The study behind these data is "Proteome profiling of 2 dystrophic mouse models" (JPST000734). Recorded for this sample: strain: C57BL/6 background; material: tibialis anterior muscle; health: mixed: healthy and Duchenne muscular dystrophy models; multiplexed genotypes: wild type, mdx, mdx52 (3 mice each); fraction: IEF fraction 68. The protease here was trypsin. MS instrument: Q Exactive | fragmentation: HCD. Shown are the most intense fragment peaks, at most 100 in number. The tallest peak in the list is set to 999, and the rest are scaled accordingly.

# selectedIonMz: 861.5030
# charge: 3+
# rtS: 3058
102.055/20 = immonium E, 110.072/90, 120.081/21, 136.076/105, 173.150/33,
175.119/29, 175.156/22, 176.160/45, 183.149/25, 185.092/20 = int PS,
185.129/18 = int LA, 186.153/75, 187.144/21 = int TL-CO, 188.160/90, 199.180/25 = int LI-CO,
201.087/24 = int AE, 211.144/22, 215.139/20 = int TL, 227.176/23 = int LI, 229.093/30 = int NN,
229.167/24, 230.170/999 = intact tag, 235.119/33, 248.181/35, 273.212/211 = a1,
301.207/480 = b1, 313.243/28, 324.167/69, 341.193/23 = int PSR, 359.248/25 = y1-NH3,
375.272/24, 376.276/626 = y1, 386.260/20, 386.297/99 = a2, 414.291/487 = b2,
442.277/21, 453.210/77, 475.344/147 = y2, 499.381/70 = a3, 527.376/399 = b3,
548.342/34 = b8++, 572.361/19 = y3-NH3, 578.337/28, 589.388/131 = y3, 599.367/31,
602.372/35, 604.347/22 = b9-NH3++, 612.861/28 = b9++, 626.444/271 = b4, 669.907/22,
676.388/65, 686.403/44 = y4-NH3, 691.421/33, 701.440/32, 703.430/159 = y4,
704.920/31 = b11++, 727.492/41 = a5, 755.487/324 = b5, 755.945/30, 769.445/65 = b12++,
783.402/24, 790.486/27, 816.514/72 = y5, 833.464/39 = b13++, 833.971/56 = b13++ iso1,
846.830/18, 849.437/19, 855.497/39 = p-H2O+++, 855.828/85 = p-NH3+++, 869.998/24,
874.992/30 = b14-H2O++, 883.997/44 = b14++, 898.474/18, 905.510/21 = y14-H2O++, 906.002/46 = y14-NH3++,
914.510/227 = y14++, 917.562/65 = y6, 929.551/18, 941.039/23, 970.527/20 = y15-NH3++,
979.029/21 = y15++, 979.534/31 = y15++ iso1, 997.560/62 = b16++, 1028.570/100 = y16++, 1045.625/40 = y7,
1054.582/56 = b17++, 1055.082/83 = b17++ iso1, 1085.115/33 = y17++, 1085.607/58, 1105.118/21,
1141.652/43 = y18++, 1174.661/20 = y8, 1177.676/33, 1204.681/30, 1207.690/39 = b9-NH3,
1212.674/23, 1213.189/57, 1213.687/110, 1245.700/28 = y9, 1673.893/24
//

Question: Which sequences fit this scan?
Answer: {"(+229.16)-ALIVEPSRELAEQTLNNVK(+229.16)": "99%"}

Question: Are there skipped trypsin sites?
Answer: Count: 1. Location: after R8.

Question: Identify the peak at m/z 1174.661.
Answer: Peak m/z 1174.661 -> y8: the last 8 residues (EQTLNNVK), charge 1+.

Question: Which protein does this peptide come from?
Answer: ATP-dependent RNA helicase DDX1 (Ddx1, Q91VR5), residues 289 to 307.

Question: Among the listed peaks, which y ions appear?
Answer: y1, y2, y3, y4, y5, y6, y7, y8, y9, y14, y15, y16, y17 and y18.